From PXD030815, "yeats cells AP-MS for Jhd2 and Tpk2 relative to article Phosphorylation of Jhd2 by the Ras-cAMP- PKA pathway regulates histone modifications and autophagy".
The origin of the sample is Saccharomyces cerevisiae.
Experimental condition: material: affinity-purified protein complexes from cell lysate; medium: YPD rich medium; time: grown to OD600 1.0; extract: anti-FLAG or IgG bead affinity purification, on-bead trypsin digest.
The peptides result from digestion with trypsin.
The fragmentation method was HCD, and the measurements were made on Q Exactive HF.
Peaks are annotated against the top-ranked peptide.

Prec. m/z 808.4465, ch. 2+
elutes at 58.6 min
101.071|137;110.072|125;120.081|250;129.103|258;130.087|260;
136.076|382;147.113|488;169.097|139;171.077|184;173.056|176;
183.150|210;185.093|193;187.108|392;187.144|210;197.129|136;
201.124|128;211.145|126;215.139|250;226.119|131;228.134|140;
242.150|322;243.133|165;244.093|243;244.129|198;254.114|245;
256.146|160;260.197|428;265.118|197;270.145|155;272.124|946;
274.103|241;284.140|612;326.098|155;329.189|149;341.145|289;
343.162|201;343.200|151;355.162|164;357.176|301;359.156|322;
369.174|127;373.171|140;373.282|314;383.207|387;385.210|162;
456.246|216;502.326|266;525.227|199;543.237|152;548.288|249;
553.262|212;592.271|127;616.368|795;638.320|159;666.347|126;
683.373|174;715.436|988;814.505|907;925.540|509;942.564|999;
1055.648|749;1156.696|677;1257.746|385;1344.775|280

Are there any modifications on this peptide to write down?
No, none to report.

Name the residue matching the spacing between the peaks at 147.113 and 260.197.
Observed difference: 113.084. Matching residue: leucine or isoleucine (L/I). Residue mass: 113.084.

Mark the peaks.
147.113 -> y1 +K, 260.197 -> y2 +L, 373.282 -> y3 +L, 502.326 -> y4 +E, 616.368 -> y5 +N, 715.436 -> y6 +V, 814.505 -> y7 +V, 942.564 -> y8 +Q, 1055.648 -> y9 +L, 1156.696 -> y10 +T, 1257.746 -> y11 +T, 1344.775 -> y12 +S, 173.056 -> b2 +GD, 272.124 -> b3 +V, 359.156 -> b4 +S, 129.103 -> y1-H2O, 130.087 -> y1-NH3, 925.540 -> y8-NH3, 254.114 -> b3-H2O, 341.145 -> b4-H2O, 543.237 -> b6-H2O, 244.129 -> a3, 169.097 -> internal-VS-H2O, 187.108 -> internal-VS, 187.144 -> internal-TL-CO, 197.129 -> internal-TL-H2O, 215.139 -> internal-TL, 228.134 -> internal-QV, 242.150 -> internal-LQ, 243.133 -> internal-EL, 244.093 -> internal-NE, 343.162 -> internal-VNE, 343.200 -> internal-TLQ, 357.176 -> internal-NEL, 456.246 -> internal-VNEL, 101.071 -> imm(Q)

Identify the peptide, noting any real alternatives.
GDVSTTLQVVNELLK
Probability: 99%

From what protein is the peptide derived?
Elongation factor 3A (YEF3, P16521), residues 336 to 350.

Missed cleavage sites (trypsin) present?
No site was missed.